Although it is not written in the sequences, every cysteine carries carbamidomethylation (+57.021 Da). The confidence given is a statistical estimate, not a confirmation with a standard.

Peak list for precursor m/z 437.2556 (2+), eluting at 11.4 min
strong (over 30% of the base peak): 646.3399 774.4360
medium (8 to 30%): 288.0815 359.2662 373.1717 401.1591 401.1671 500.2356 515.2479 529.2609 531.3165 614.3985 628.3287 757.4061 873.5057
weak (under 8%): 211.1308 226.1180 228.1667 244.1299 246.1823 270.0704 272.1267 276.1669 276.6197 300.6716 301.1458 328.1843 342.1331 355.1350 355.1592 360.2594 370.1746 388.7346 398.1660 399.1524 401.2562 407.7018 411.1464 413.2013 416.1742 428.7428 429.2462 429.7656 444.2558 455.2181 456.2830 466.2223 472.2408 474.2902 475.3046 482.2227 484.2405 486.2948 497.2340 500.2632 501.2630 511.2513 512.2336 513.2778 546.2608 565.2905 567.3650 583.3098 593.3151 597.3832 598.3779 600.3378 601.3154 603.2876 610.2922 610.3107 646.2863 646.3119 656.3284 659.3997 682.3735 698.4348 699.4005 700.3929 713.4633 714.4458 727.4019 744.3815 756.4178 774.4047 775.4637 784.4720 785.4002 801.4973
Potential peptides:
1. VKDGDLVK, probability 99%
Mods: none | Molecular formula: C38H68N10O13 | Calculated mass: 872.4967 Da | Precursor mass error: -0.1 ppm | Bonds covered: 7 of 7 | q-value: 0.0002 | Species: Caulobacter vibrioides | Precursor neutral mass: 872.497 Da
Annotation: y2 (246.1823); y3 (359.2662); y4 (474.2902); y5 (531.3165); y6 (646.3399); y7 (774.4360); b2 (228.1667); b5 (515.2479); b6 (628.3287); b7 (727.4019); y4-H2O (456.2830); y7-H2O (756.4178); y7-NH3 (757.4061); b5-H2O (497.2340); b6-H2O (610.3107); a6 (600.3378); a7 (699.4005); precursor-NH3(2+) (428.7428); precursor (873.5057); internal KD (244.1299); internal DGD (288.0815); internal DLV (328.1843); internal DGDL (401.1671)

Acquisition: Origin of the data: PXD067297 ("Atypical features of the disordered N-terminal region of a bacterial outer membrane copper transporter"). Organism: Caulobacter vibrioides NA1000. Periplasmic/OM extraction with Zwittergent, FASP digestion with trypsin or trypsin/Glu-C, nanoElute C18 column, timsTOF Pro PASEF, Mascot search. Conditions of this sample: strain: NA1000; medium: PYE. Proteolysis was carried out with trypsin. Spectra from timsTOF Pro.